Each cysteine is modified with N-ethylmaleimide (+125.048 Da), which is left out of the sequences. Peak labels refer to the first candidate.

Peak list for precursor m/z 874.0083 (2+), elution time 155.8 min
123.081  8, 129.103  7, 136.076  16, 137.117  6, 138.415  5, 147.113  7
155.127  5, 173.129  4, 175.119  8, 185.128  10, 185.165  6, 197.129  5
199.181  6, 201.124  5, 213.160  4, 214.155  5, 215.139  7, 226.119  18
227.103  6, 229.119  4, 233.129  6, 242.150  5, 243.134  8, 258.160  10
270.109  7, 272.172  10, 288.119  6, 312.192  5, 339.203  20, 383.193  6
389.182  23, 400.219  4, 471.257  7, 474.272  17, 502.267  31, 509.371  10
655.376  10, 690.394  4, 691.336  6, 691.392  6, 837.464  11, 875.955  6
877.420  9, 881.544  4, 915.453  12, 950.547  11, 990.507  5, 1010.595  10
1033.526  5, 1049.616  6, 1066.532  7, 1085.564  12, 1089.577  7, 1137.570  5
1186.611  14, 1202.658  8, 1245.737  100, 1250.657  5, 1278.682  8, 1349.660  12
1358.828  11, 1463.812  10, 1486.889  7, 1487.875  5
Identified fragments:
175.12  y1+ +R
272.17  y2+ +P
690.39  y6+
837.46  y7+ +F
950.55  y8+ +L
1049.62  y9+ +V
1245.74  y11+ +PV
1358.83  y12+ +L
1486.89  y13+ +Q
389.18  b3+ +YPQ
502.27  b4+ +L
233.13  a2+
474.27  a4+
339.20  PQL internal
136.08  immonium Y
Best hit: YPQLPVVLFASFLPR
Chance of being right: 0.90
Elemental formula: C87H131N19O19 | Calculated monoisotopic mass: 1745.9869 Da | Mass error: +8.7 ppm | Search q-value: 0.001 | Protein: Guanine nucleotide-binding protein-like 1 (Ns4, Q9VIJ9) | Organism: Drosophila melanogaster

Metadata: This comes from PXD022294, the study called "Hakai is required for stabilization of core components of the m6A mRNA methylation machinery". Taxonomy: Drosophila melanogaster. Experimental condition: strain: S2R+; material: cells; silac mix: Hakai knockdown (heavy) vs lacZ control knockdown (light), forward. The protein sample was treated with trypsin for digestion. The mass spectrometer used was Q Exactive Plus, with HCD as the fragmentation method.